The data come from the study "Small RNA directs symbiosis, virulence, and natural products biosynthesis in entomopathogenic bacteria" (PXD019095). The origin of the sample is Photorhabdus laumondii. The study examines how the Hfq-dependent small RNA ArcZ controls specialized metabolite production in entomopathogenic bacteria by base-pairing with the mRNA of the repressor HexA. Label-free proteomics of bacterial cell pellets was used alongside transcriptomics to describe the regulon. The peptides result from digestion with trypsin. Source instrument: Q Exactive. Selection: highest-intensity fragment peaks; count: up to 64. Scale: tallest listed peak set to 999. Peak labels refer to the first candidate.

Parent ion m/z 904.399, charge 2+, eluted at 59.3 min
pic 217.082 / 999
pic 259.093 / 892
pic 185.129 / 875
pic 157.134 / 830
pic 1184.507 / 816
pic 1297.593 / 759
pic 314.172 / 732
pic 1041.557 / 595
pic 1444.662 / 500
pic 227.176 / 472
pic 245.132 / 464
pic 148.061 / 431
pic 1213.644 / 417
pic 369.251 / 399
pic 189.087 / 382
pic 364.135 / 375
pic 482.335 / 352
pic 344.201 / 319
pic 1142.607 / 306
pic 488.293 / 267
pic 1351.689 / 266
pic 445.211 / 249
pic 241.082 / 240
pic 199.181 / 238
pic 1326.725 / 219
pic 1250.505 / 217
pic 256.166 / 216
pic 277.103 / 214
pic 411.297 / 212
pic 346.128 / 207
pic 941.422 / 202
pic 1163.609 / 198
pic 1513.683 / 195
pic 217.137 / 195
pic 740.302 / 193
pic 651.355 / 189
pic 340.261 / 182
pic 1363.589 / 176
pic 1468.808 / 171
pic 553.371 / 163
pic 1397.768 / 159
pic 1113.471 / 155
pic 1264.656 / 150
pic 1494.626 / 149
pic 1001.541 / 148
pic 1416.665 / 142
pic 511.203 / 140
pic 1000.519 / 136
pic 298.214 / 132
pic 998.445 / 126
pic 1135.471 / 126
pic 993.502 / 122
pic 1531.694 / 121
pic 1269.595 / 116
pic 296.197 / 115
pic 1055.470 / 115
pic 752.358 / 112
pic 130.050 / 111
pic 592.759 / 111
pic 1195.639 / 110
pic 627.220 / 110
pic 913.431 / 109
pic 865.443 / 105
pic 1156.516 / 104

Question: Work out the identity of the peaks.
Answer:
* 148.06 = y1 +E
* 277.10 = y2 +E
* 364.14 = y3 +S
* 511.20 = y4 +F
* 1135.47 = y10
* 1250.51 = y11 +D
* 1363.59 = y12 +I
* 1494.63 = y13 +M
* 185.13 = b2 +AL
* 314.17 = b3 +E
* 445.21 = b4 +M
* 941.42 = b8
* 998.45 = b9 +G
* 1055.47 = b10 +G
* 1184.51 = b11 +E
* 592.76 = b11++
* 1297.59 = b12 +L
* 1444.66 = b13 +F
* 1531.69 = b14 +S
* 130.05 = y1-H2O
* 259.09 = y2-H2O
* 346.13 = y3-H2O
* 1513.68 = b14-H2O
* 157.13 = a2
* 913.43 = a8
* 1156.52 = a11
* 1269.60 = a12
* 1416.67 = a13
* 189.09 = internal-SE-CO
* 217.08 = internal-SE

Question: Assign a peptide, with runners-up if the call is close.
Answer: ALEMIDMHGGELFSEE
Estimated probability: 0.99
Further peaks fit a co-eluting peptide: LMVLSTGIQLNQTDFK/2 at m/z 904.49, with b2 245.13, b3 344.20, y6 752.36, y7 865.44, y8 993.50, y10 1163.61, y11 1264.66, y12 1351.69